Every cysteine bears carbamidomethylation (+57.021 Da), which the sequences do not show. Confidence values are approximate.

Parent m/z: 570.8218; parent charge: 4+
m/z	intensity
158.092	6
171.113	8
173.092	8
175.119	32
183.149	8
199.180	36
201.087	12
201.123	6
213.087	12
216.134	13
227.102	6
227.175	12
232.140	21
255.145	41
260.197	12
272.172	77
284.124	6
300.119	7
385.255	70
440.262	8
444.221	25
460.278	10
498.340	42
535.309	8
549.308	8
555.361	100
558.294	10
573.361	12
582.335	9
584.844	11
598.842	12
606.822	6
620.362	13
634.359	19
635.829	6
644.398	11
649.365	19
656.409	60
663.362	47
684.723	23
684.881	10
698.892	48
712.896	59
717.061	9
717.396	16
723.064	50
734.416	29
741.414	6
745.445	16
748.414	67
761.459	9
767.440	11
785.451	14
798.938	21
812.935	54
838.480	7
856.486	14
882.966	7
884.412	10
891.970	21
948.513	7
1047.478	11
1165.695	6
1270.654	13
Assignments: 175.12: y_1+ | 272.17: y_2+ | 385.26: y_3+ | 498.34: y_4+ | 555.36: y_5+ | 656.41: y_6+ | 785.45: y_7+ | 856.49: y_8+ | 1165.70: y_11+ | 761.46: y_14++ | 684.72: y_19+++ | 723.06: y_20+++ | 558.29: b_10++ | 606.82: b_11++ | 663.36: b_12++ | 712.90: b_13++ | 748.41: b_14++ | 812.94: b_15++ | 891.97: b_17++ | 948.51: b_18++ | 158.09: y_1-NH3+ | 255.15: y_2-NH3+ | 767.44: y_7-H2O+ | 838.48: y_8-H2O+ | 882.97: b_17-H2O++ | 201.12: a_2+ | 171.11: int. VA | 173.09: int. AE-CO | 199.18: int. LL-CO | 201.09: int. AE | 227.18: int. LL
Proposed sequence: IDGRDTTTVRPIVAETGLLPR
ID confidence: 99%
Runners-up: none in contention
Error: -0.7 ppm
Intensity explained: 67%
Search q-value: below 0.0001
Source protein: Polyribonucleotide nucleotidyltransferase (pnp, Q5LN23)
Location: 319-339
Observed mass: 2279.258 Da
Stretches of unproven order: G3-T7, T8-R10

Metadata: Species listed for the study: Alteromonas macleodii and Ruegeria pomeroyi DSS-3. Conditions of this sample: strain: DSS-3; material: cells; medium: acetate. Protein cleavage by trypsin. Spectra from Orbitrap Fusion.